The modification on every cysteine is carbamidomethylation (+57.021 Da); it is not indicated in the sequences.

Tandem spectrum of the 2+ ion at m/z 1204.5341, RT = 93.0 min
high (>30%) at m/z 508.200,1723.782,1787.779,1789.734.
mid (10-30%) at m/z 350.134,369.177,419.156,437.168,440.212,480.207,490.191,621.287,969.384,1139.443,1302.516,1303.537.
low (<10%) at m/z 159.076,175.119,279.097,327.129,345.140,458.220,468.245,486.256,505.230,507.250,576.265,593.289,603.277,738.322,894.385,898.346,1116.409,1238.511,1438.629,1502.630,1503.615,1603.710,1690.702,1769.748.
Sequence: SAYDALPSTTVVSM[Oxidation]ACCASGSTR [firm]
Modifications: oxidation on M14
Precursor error: +3.4 ppm
Intensity explained: 69%
Source protein: Glycogen debranching enzyme (Agl, A6HVA9)
Position in protein: 636-658
Protein's organism: Rattus norvegicus
Precursor neutral mass: 2407.054 Da
Residues whose order the peaks leave open: S1-A2, Y3-D4, T10-V11, V12-S13, C17-A18, S19-T22
Fragment matches:
| m/z | ion |
|---|---|
| 159.076 | b2 |
| 175.119 | y1 |
| 279.097 | int. YD |
| 350.134 | int. AYD |
| 419.156 | b4-H2O |
| 437.168 | b4 |
| 480.207 | a5 |
| 486.256 | int. PSTTV |
| 490.191 | b5-H2O |
| 507.250 | y5 |
| 508.200 | b5 |
| 593.289 | a6 |
| 603.277 | b6-H2O |
| 621.287 | b6 |
| 738.322 | y7 |
| 894.385 | y17++ |
| 898.346 | y8 |
| 969.384 | y9 |
| 1116.409 | y10 |
| 1238.511 | y12-CH4SO |
| 1302.516 | y12 |
| 1438.629 | y14-CH4SO |
| 1502.630 | y14 |
| 1603.710 | y15 |
| 1690.702 | y16 |
| 1769.748 | y17-H2O |
| 1787.779 | y17 |

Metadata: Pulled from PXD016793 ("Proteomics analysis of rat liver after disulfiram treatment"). The sample under study is from Rattus norvegicus. Recorded for this sample: strain: Sprague-Dawley; material: liver; treatment: none (standard diet alone); dose: 0 mg/kg body weight; medium: standard diet; time: 12 weeks. Proteolysis: trypsin. Instrument: Q Exactive (fragmentation by HCD).